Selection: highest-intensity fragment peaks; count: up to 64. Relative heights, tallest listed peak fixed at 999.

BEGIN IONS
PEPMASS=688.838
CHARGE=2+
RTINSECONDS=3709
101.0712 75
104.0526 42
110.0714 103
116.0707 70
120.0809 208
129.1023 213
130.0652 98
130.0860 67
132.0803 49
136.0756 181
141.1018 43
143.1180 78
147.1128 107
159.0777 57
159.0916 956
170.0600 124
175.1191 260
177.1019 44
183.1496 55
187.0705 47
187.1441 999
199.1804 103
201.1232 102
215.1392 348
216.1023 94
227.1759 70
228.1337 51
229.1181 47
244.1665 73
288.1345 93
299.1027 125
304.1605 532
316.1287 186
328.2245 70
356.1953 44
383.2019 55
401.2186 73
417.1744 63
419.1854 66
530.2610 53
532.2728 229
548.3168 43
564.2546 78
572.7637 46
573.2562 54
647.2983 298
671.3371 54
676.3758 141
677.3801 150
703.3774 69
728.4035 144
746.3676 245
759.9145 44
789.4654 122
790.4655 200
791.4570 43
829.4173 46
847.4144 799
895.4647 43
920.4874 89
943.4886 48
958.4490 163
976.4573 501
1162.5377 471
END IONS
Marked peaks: 175.1191 = y1, 304.1605 = y2, 419.1854 = y3, 532.2728 = y4, 647.2983 = y5, 746.3676 = y6, 847.4144 = y7, 976.4573 = y8, 1162.5377 = y9, 215.1392 = b2, 401.2186 = b3, 530.2610 = b4, 958.4490 = y8-H2O, 572.7637 = y9-H2O 2+, 573.2562 = y9-NH3 2+, 187.1441 = a2, 201.1232 = internal TV, 229.1181 = internal DL, 288.1345 = internal WE-CO, 316.1287 = internal WE, 417.1744 = internal WET, 159.0916 = immonium W
Ranked matches:
1. TLWETVDLDER (almost certain)
Monoisotopic mass: 1375.6620 Da
Bond coverage: 9 of 10
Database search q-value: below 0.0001
Neutral mass: 1375.661 Da
Residues whose order the peaks leave open: T1-L2

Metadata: Sample origin: Maribacter sp. MAR_2009_72. Experimental condition: strain: MAR_2009_72 (DSM 29384); material: cells; medium: HaHa_100V with 0.3 g/L casamino acids; treatment: galactose; dose: 2 g/L; time: harvest at OD600 0.25. Digest: trypsin. Fragmentation was carried out by HCD, with Q Exactive HF as the instrument.